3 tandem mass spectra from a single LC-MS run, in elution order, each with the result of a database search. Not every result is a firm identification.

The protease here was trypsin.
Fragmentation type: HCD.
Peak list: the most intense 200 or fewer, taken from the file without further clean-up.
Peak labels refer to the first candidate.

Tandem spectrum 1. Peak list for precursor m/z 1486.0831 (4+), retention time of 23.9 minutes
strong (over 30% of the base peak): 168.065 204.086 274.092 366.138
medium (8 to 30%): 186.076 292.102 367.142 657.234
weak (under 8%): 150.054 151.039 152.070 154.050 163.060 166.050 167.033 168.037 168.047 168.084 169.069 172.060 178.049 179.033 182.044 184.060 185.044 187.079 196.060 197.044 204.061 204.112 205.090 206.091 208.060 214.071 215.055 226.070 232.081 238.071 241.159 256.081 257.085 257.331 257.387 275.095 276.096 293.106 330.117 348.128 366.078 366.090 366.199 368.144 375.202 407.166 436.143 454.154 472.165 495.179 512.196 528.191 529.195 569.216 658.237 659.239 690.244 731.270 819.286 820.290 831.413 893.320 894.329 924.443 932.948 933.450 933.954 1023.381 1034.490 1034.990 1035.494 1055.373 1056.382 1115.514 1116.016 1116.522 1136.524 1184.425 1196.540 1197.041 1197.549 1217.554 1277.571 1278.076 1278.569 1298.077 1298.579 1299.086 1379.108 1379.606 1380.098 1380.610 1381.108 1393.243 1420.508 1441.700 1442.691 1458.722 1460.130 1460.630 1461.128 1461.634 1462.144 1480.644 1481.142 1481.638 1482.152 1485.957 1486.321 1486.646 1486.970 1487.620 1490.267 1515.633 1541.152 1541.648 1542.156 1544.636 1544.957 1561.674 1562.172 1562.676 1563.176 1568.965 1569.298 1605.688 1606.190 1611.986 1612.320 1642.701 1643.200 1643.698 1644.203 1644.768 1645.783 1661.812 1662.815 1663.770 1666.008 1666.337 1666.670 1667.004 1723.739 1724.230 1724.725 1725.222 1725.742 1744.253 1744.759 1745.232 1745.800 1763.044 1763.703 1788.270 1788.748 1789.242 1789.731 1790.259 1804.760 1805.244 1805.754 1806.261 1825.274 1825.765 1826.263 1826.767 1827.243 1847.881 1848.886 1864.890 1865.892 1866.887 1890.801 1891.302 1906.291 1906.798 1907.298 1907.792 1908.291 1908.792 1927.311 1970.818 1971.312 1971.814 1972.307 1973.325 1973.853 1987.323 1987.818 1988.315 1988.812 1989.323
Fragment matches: -
Peptide candidates: unidentified
Observed mass: 5940.303 Da

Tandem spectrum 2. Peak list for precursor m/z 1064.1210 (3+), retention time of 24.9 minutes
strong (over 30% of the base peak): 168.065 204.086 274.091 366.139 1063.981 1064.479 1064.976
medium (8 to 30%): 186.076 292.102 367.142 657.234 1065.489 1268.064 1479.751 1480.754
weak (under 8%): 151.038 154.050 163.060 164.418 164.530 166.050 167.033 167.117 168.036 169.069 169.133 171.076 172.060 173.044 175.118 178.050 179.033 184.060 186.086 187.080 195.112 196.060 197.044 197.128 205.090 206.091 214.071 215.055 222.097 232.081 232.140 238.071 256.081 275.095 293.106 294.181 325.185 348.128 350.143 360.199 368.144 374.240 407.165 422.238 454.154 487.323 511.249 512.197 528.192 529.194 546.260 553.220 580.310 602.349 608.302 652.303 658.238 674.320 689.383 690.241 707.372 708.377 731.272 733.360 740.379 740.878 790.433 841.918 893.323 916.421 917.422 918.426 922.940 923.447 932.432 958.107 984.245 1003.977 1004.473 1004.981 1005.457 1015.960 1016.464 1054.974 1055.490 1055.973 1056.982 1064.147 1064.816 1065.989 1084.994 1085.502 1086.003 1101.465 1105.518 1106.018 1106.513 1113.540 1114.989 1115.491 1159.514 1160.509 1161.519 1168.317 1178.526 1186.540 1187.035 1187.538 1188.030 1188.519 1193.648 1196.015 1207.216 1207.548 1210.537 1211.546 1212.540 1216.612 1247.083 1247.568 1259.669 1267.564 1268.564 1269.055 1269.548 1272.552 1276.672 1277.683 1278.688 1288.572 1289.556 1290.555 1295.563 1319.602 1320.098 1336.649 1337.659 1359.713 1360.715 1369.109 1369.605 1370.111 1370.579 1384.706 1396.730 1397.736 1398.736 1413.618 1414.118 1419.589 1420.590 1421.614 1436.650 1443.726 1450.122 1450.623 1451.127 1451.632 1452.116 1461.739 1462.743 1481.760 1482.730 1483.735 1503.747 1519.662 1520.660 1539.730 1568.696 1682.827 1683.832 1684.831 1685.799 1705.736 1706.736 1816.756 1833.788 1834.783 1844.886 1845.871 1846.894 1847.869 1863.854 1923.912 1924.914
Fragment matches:
487.323  y4
689.383  y6 +SD
790.433  y7 +T
422.238  y8-H2O++
197.128  b2-H2O
1113.540  b11-NH3
168.065  HexNAc-2H2O
186.076  HexNAc-H2O
204.086  HexNAc
274.091  NeuAc-H2O
292.102  NeuAc
366.139  HexHexNAc
528.192  Hex2HexNAc
657.234  HexHexNAcNeuAc
1003.977  Y4++
1084.994  Y5++
1276.672  Y0
1479.751  Y1
1682.827  Y2
1844.886  Y3
186.086  int NA
169.069  HexNAc-2H2O iso1
187.080  HexNAc-H2O iso1
205.090  HexNAc iso1
275.095  NeuAc-H2O iso1
293.106  NeuAc iso1
367.142  HexHexNAc iso1
368.144  HexHexNAc iso2
529.194  Hex2HexNAc iso1
658.238  HexHexNAcNeuAc iso1
1004.473  Y4++ iso1
1004.981  Y4++ iso2
1085.502  Y5++ iso1
1086.003  Y5++ iso2
1277.683  Y0 iso1
1278.688  Y0 iso2
1480.754  Y1 iso1
1481.760  Y1 iso2
1683.832  Y2 iso1
1684.831  Y2 iso2
Peptide candidates:
1. ITSN(HexNAc4Hex5NeuAc1)ATSDLNIK - 90%
Cleavages seen: 3 of 11; Observed mass: 3189.341 Da; Order taken from the database: I1-A5, S7-D8, L9-K12

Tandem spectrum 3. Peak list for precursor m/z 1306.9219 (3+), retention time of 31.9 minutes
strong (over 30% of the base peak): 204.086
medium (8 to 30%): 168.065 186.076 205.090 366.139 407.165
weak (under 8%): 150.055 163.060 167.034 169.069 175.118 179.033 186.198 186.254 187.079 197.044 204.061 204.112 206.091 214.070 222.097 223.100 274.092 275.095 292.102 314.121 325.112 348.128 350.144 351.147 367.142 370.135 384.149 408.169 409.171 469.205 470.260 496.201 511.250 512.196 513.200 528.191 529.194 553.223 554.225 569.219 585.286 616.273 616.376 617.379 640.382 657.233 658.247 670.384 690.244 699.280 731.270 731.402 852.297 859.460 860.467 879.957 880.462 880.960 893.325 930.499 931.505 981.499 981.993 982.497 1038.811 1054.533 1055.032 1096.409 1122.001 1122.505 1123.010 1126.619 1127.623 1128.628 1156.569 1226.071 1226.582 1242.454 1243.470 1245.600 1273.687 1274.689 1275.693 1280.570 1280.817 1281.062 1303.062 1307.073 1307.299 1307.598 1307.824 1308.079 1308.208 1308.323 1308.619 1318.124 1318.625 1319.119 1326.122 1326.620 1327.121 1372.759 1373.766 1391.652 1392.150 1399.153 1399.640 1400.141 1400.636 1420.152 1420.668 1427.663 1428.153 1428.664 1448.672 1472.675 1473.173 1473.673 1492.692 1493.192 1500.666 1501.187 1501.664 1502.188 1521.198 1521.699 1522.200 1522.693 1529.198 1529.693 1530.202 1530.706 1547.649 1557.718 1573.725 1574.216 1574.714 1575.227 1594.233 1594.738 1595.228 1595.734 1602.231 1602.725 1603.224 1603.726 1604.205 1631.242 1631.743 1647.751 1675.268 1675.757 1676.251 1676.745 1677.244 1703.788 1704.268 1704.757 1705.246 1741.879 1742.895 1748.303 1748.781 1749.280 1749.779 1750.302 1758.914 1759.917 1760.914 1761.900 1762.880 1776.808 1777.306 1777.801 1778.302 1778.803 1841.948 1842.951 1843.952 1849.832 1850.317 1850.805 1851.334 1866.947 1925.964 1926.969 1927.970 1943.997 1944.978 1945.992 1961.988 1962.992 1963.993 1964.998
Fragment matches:
175.118  y1 +R
616.376  y5
1126.619  y11
1273.687  y12 +F
168.065  HexNAc-2H2O
186.076  HexNAc-H2O
204.086  HexNAc
366.139  HexHexNAc
512.196  HexHexNAcFuc
528.191  Hex2HexNAc
1758.914  Y0
1961.988  Y1
511.250  int PVAGAD
169.069  HexNAc-2H2O iso1
187.079  HexNAc-H2O iso1
205.090  HexNAc iso1
206.091  HexNAc iso2
367.142  HexHexNAc iso1
513.200  HexHexNAcFuc iso1
529.194  Hex2HexNAc iso1
617.379  y5 iso1
1127.623  y11 iso1
1128.628  y11 iso2
1274.689  y12 iso1
1275.693  y12 iso2
1759.917  Y0 iso1
1760.914  Y0 iso2
1962.992  Y1 iso1
1963.993  Y1 iso2
1964.998  Y1 iso3
Peptide candidates:
1. NGSGAVFPVAGADVQTLR carrying about 2159 Da of N-glycan of unsettled composition, taking the precursor as the M+1 isotope peak - 90%
Observed mass: 3917.744 Da